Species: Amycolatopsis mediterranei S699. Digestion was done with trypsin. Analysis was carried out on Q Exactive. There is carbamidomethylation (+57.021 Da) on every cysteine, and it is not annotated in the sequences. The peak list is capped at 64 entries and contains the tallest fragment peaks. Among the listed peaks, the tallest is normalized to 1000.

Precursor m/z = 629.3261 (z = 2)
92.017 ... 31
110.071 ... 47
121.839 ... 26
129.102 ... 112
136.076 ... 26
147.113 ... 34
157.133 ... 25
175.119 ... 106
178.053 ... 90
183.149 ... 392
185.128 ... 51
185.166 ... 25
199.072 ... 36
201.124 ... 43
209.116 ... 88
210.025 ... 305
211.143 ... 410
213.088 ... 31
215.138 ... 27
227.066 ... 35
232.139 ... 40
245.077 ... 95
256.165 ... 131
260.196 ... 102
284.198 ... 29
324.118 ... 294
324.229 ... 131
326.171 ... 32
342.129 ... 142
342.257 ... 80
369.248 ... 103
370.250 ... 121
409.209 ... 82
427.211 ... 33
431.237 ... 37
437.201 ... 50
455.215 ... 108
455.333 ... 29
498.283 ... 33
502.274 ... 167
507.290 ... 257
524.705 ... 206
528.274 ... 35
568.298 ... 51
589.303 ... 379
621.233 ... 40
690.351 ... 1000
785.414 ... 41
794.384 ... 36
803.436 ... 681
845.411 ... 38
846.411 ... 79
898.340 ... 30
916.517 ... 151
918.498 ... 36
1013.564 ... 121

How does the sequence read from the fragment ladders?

The 2+ precursor at m/z 629.3261 corresponds to a neutral mass of 1256.638 Da.

y series, reading in from the C-terminus, initial value water plus a proton (19.018):
y1 175.119: +156.101 = R
y3 431.237: +256.118 = tentatively Q + Q
y4 502.274: +71.037 = A
y5 589.303: +87.029 = S
y6 690.351: +101.048 = T
y7 803.436: +113.085 = L/I
y8 916.517: +113.081 = L/I
y9 1013.564: +97.047 = P
Final y -> MH+: 244.08 = perhaps D + E, or M(+15.99) + P (order unknown)

b ions, from the N-terminus, starting at a proton (1.007):
b2 245.077: +244.070 = perhaps D + E, or M(+15.99) + P (order unknown)
b3 342.129: +97.052 = P
b4 455.215: +113.086 = L/I
b5 568.298: +113.083 = L/I

Result: <244.070>PLLTSA<256.118>R, incomplete where a mass is shown. Read L as L or I.

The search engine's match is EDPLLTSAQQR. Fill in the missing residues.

Gap 244.070 -> ED (244.070)
Gap 256.118 -> QQ (256.117)
Whole peptide: calculated 1256.636 Da, measured 1256.638.

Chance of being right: 99%
Ions assigned: y6 at 690.35, y7 at 803.44, internal PL at 211.14, internal PL-28 at 183.15, y5 at 589.30, b3-18 at 324.12, y9(2+) at 507.29, y4 at 502.27, y8 at 916.52, b3 at 342.13, internal PLL at 324.23, y9 at 1013.56, b4 at 455.22, y1 at 175.12, b2 at 245.08, b5 at 568.30, b4-18 at 437.20, y3 at 431.24, b2-18 at 227.07, y9-18(2+) at 498.28, internal DPL at 326.17, internal DP at 213.09, internal LT at 215.14